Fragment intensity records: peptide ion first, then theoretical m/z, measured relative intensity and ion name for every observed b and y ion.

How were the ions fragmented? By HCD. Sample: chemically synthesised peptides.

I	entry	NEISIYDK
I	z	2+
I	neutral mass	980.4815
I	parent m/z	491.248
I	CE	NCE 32
idx,mz,norm. int. (%),Annotation
1,147.11,17,y1
2,244.09,50,b2
3,262.14,36,y2
4,357.18,8,b3
5,425.20,70,y3
6,444.21,5,b4
7,538.29,23,y4
8,625.32,100,y5
9,738.40,67,y6
10,867.45,9,y7
$$$$

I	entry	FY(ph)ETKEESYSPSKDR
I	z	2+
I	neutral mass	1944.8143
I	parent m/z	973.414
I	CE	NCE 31
idx,mz,norm. int. (%),Annotation
1,175.12,53,y1
2,290.15,13,y2
3,391.11,54,b2
4,520.15,46,b3
5,602.33,69,y5
6,621.20,16,b4
7,689.36,70,y6
8,778.37,36,y13^2
9,852.42,38,y7
10,878.33,14,b6
11,939.45,55,y8
12,1007.38,19,b7
13,1068.50,75,y9
14,1197.54,100,y10
15,1325.63,15,y11
16,1426.68,39,y12
$$$$

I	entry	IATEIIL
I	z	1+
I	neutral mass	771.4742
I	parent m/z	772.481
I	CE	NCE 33
idx,mz,norm. int. (%),Annotation
1,185.13,16,b2
2,245.19,8,y2
3,286.18,17,b3
4,415.22,100,b4
5,528.30,37,b5
6,641.39,5,b6
$$$$